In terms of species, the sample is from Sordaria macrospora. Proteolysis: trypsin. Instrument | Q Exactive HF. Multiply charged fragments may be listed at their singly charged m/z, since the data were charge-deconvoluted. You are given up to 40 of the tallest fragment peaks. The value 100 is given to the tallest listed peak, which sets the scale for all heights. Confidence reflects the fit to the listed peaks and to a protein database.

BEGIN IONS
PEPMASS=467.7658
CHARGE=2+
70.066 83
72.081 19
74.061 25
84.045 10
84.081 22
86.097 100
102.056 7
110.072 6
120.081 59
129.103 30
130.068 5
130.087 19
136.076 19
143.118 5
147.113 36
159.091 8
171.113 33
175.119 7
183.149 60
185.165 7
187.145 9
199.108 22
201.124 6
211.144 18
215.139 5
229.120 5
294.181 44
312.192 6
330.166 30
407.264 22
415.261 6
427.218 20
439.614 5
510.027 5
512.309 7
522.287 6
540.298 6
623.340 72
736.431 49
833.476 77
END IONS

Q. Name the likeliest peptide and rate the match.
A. TPITDLFK
Estimated confidence: very strong

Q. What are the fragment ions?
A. [(147.113, "y1"), (294.181, "y2"), (407.264, "y3"), (522.287, "y4"), (623.340, "y5"), (736.431, "y6"), (833.476, "y7"), (199.108, "b2"), (312.192, "b3"), (129.103, "y1-H2O"), (130.087, "y1-NH3"), (74.061, "a1"), (171.113, "a2"), (183.149, "int(PI-CO)"), (187.145, "int(IT-CO)"), (201.124, "int(DL-CO)"), (211.144, "int(PI)"), (215.139, "int(IT)"), (229.120, "int(DL)"), (330.166, "int(ITD)"), (427.218, "int(PITD)"), (70.066, "imm. P"), (84.081, "imm. K-NH3"), (86.097, "imm. L/I"), (120.081, "imm. F")]

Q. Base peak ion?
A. m/z: 86.097 | Ion: imm. L/I | Description: the immonium ion of leucine or isoleucine

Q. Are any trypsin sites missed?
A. There are none.

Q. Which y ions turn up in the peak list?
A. y1, y2, y3, y4, y5, y6 and y7.

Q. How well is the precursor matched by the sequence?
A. The calculated m/z is 467.7658, so the error is -0.1 ppm.